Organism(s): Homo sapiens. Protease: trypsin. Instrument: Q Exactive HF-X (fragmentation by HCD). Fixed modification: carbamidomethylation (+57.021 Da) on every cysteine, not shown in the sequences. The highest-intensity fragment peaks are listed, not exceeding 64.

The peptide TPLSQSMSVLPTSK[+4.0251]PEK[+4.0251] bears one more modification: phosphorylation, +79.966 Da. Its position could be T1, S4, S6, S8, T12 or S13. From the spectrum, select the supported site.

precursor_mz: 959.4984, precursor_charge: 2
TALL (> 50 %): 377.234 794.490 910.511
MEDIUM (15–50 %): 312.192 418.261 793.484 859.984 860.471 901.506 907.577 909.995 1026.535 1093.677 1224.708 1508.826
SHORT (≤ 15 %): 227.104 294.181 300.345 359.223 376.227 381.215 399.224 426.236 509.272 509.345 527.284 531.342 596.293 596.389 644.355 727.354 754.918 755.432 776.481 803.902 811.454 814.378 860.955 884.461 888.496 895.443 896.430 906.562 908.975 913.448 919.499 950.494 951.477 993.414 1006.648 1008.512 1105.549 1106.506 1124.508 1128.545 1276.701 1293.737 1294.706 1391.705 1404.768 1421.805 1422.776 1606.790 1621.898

The peptide is TPLSQS[+79.9663]MSVLPTSK[+4.0251]PEK[+4.0251]; the site is S6. The modification must be on S6, not on S4, to fit b(4) at 399.224, b(5) at 527.284 and y(12) at 1391.705. On the basis of y(10) at 1093.677 and y(11) at 1224.708, the site that fits is S6, not S8. b(3) at 312.192, b(4) at 399.224 and y(12) at 1391.705 can be explained by S6 but not by T1.

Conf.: confident, 99%
Identified fragments: 227.104 is int(PE), 294.181 is b(3)-H2O, 312.192 is b(3), 359.223 is y(3)-H2O, 377.234 is y(3), 381.215 is b(4)-H2O, 399.224 is b(4), 418.261 is int(PTSK[+4.0251]), 426.236 is int(PLSQ), 509.272 is b(5)-H2O, 509.345 is y(4), 527.284 is b(5), 596.293 is b(6)-H3PO4, 596.389 is y(5), 644.355 is int(PTSK[+4.0251]PE), 727.354 is b(7)-H3PO4, 754.918 is y(14)-H3PO4++, 776.481 is y(7)-H2O, 794.490 is y(7), 803.902 is y(14)++, 811.454 is y(15)-H3PO4++, 814.378 is b(8)-H3PO4, 859.984 is y(16)-H3PO4++, 907.577 is y(8), 908.975 is y(16)++, 910.511 is prec-H3PO4++, 913.448 is b(9)-H3PO4, 950.494 is prec-H2O++, 993.414 is b(9)-H2O, 1006.648 is y(9), 1026.535 is b(10)-H3PO4, 1093.677 is y(10), 1106.506 is b(10)-H2O, 1124.508 is b(10), 1224.708 is y(11), 1293.737 is y(12)-H3PO4, 1391.705 is y(12), 1421.805 is y(13)-H3PO4, 1508.826 is y(14)-H3PO4, 1606.790 is y(14), 1621.898 is y(15)-H3PO4